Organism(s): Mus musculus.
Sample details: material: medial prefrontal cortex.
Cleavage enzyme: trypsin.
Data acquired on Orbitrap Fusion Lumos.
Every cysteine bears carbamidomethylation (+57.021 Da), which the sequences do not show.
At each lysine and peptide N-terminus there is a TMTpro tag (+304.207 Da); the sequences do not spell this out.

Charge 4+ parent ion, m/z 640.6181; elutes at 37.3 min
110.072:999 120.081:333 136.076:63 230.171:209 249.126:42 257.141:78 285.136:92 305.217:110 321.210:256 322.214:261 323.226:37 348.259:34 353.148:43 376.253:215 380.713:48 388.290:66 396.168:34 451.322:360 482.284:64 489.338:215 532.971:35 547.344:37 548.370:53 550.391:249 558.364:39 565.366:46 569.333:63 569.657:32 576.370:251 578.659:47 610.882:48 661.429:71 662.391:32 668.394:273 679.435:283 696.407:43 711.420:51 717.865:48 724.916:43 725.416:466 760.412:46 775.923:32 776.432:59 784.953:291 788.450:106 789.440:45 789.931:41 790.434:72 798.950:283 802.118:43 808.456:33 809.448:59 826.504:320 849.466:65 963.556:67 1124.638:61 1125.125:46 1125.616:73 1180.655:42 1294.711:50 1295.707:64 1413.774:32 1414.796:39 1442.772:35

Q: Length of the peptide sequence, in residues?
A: 14 amino acid residues.

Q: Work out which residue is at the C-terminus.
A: Lysine [K].

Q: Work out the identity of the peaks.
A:
ion	m/z
imm H	110.072
imm F	120.081
int FH-CO	257.141
int FH	285.136
whole tag	305.217
a1+	348.259
b1+	376.253
y1+	451.322
y5++	482.284
b2+	489.338
a3+	548.370
y2+	550.391
b3-H2O+	558.364
b3+	576.370
b10+++	578.659
b6++	610.882
y3-H2O+	661.429
b7++	668.394
y3+	679.435
b8++	725.416
b5+	788.450
b9-NH3++	790.434
b9++	798.950
int KDNF	809.448
y4+	826.504
y5+	963.556

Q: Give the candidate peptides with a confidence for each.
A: AISPDKDNFHFEVK
Confidence in the match: confident

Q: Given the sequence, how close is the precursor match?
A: Computed m/z 640.6151, giving +4.6 ppm error.

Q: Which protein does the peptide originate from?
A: NAD(P) transhydrogenase, mitochondrial (Nnt, Q61941), residues 398 to 411.